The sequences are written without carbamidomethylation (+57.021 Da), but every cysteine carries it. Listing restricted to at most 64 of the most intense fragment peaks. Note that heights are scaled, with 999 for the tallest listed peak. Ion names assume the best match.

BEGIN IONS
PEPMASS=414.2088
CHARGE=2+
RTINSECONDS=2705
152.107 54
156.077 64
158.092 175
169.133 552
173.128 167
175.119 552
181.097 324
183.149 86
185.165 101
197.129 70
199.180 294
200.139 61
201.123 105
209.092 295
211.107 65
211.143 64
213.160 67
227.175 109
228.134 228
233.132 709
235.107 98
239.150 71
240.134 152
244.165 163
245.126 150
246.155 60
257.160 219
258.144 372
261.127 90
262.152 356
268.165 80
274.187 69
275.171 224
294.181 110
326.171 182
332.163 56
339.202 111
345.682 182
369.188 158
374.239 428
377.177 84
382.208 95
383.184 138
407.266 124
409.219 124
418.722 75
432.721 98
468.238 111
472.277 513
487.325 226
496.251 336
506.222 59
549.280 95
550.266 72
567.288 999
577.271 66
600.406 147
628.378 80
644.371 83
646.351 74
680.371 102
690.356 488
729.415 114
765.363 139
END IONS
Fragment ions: y5 567.288, a2 233.132, y1 175.119, y2 262.152, y4 496.251, y1-NH3 158.092, y2-NH3 245.126, y3 409.219, y6 680.371, precursor-CH4SO++ 382.208, y5-H2O 549.280, b2 261.127, b3-CH4SO 268.165, y5-NH3 550.266, b2-CH4SO 197.129, b3 332.163
First choice: M[Oxidation]IASFSR
Conf.: 0.99
Calculated monoisotopic mass: 826.4007 Da | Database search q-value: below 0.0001 | Observed mass: 826.403 Da | Residues the ladder does not order: none

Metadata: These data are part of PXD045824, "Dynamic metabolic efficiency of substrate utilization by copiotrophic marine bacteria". Species in the dataset: Alteromonas macleodii and Ruegeria pomeroyi DSS-3. Sample details: strain: DSS-3; material: cells; medium: glucose + acetate. The enzyme used for digestion was trypsin. For these measurements the instrument was Orbitrap Fusion.